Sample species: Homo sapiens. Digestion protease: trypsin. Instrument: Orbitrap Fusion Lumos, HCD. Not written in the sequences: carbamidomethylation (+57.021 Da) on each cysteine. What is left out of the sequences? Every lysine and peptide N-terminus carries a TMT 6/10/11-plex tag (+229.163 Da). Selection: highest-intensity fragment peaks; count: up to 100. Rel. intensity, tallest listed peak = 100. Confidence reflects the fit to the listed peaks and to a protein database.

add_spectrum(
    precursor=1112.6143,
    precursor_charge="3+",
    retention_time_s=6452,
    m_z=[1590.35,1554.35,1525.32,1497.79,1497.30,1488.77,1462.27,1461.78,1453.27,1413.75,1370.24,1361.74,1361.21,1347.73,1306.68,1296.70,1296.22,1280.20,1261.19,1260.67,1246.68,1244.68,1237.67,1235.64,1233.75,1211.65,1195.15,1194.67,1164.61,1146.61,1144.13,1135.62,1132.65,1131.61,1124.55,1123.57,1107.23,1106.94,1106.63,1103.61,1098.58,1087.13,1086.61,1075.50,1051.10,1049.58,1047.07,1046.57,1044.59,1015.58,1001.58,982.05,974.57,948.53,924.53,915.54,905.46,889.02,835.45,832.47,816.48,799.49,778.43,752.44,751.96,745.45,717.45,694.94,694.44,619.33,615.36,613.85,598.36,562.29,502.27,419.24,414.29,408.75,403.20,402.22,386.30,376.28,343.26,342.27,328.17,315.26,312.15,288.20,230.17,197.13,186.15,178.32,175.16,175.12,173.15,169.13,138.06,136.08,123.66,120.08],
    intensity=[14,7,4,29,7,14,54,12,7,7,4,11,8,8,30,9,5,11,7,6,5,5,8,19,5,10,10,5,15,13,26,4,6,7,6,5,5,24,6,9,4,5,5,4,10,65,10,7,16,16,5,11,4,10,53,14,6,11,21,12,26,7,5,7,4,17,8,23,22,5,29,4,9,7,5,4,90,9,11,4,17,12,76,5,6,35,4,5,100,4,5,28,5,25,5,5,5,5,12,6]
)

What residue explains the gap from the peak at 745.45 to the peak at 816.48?
The separation is 71.03, consistent with alanine (A) at residue mass 71.04.

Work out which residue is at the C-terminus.
Arginine, written R.

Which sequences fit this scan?
IAPSFAVESIEDALKAADTIGYPVMIR, confident

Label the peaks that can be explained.
Imm-F at 120.08; Imm-Y at 136.08; int(PV-28) at 169.13; y1 at 175.12; int(PV) at 197.13; tag ion at 230.17; y2 at 288.20; a1 at 315.26; int(PVM) at 328.17; b1 at 343.26; a2 at 386.30; y3-17 at 402.22; int(APSF) at 403.20; b2 at 414.29; y3 at 419.24; int(PSFAV) at 502.27; y5 at 615.36; a5 at 717.45; b5 at 745.45; y6 at 778.43; b6 at 816.48; y13^2 at 832.47; y7 at 835.45; y14^2 at 889.02; b7 at 915.54; y15^2 at 924.53; y8 at 948.53; y16^2 at 982.05; b15^2 at 1015.58; b8 at 1044.59; y17^2 at 1046.57; y17^2 13C at 1047.07; y9 at 1049.58; b16^2 at 1051.10; b17^2 at 1086.61; precursor-18^3 at 1106.63; precursor-17^3 at 1106.94; b9 at 1131.61; b18-17^2 at 1135.62; b18^2 at 1144.13; y19^2 at 1146.61; y10 at 1164.61; b19^2 at 1194.67; y11 at 1235.64; y21^2 at 1260.67; y22^2 at 1296.22; y12 at 1306.68; y23-17^2 at 1361.21; y25-17^2 at 1453.27; y25^2 at 1461.78; b12 at 1488.77; y26^2 at 1497.30

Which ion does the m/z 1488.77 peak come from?
The ion at m/z 1488.77 is b12, corresponding to the first 12 residues (IAPSFAVESIED), charge 1+.